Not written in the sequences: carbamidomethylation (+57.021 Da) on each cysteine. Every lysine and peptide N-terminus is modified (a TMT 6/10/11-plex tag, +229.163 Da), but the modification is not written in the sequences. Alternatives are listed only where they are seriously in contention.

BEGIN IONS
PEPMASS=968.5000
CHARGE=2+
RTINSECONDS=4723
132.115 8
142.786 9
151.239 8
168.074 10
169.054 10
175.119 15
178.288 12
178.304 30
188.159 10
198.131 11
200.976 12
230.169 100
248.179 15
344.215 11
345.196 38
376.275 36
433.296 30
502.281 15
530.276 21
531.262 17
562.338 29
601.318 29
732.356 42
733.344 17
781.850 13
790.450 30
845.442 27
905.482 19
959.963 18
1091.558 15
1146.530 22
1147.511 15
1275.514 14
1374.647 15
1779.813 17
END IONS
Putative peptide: DGQAMLWDLN(deam)EGK
Match confidence: 0.98
PTMs: deamidation on N10
Elemental formula: C79[13C]8H136N18[15N]2O27S
Calculated monoisotopic mass: 1934.9814 Da
Precursor error: +2.1 ppm
Bonds covered: 10 of 12
From protein: Small ribosomal subunit protein RACK1 (RACK1, P63244)
Protein positions: 213-225
Organism: Homo sapiens
Neutral mass: 1934.985 Da
Order not fixed by the main ion series: G2-Q3, L9-N10
Labelled peaks:
  230.169 cleaved tag
  345.196 b(1)
  376.275 y(1)
  433.296 y(2)
  502.281 a(3)
  530.276 b(3)
  562.338 y(3)
  601.318 b(4)
  732.356 b(5)
  790.450 y(5)
  845.442 b(6)
  905.482 y(6)
  1091.558 y(7)
  1146.530 b(8)
  1374.647 b(10)

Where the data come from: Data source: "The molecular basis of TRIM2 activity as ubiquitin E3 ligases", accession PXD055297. Species in the dataset: Homo sapiens and Mus musculus. Experimental condition: method: TMT isobaric labelling, high pH reversed-phase fractionation, nanoLC-MS/MS DDA; fraction: fraction 10. Protein digestion was performed with trypsin. The fragments were produced by HCD.